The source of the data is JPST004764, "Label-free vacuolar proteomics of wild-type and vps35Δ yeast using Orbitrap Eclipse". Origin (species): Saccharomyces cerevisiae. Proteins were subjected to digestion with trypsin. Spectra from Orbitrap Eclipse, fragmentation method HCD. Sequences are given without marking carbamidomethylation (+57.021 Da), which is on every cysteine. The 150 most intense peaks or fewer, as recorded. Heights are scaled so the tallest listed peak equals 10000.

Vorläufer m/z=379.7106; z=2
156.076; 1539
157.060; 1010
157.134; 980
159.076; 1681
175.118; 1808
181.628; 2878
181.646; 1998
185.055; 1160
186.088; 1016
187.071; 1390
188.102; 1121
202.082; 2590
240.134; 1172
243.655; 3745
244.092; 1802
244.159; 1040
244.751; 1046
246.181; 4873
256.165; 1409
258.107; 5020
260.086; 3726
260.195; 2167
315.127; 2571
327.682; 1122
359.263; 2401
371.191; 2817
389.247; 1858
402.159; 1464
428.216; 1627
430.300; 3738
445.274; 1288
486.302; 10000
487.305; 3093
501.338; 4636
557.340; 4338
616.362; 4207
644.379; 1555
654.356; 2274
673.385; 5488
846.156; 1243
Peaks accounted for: 175.12 = y1 +R, 389.25 = y3 +TL, 486.30 = y4 +P, 243.66 = y4++, 557.34 = y5 +A, 644.38 = y6 +S, 202.08 = b2 +NS, 185.06 = b2-NH3, 244.16 = y4++ iso1, 487.31 = y4 iso1
Match: NSAPTLR
Confidence: secure, 98%
Runners-up: nothing close
Modified residues: none
Calculated monoisotopic mass: 757.4083 Da
Mass error: -2.1 ppm
Bond coverage: 5 of 6
Protein match: Vacuolar transporter chaperone complex subunit 2 (VTC2, P43585)
Protein positions: 299-305
Protein's organism: Saccharomyces cerevisiae
Residues whose order the peaks leave open: T5-L6